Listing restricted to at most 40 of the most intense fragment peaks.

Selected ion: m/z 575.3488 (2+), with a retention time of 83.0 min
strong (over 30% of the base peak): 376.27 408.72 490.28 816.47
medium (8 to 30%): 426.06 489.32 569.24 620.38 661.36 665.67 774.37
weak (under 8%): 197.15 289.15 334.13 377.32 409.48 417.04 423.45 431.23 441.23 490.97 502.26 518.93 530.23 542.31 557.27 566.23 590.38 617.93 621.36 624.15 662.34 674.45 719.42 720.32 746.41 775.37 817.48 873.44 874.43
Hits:
1) IGYPVMIK[TMT6plex] (prob. 99%)
Modifications: a TMT 6/10/11-plex tag on K8
Molecular formula: C52[13C]4H93N10[15N]O12S
Monoisotopic mass: 1148.6830 Da
Error: +0.0 ppm
Cleavages seen: 7 of 7
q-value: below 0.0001
Measured neutral mass: 1148.683 Da
Ions assigned:
- b3, 334.13
- y1, 376.27
- y1 iso1, 377.32
- y5^2, 408.72
- b4, 431.23
- y2, 489.32
- y6^2, 490.28
- a5, 502.26
- y7^2, 518.93
- b5, 530.23
- y3, 620.38
- y3 iso1, 621.36
- b6, 661.36
- b6 iso1, 662.34
- y4, 719.42
- y4 iso1, 720.32
- a7, 746.41
- b7, 774.37
- b7 iso1, 775.37
- y5, 816.47
- y5 iso1, 817.48

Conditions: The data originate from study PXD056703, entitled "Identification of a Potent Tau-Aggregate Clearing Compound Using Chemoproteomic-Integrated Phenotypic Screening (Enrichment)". organism=Homo sapiens. Recorded for this sample: strain: SH-SY5Y; material: cell lysate; extract: streptavidin enrichment of probe-labelled proteins. Protease for the digest: trypsin. Instrument: Orbitrap Fusion Lumos; fragmentation: CID. Low-resolution MS/MS; allow 0.5 m/z on fragment masses.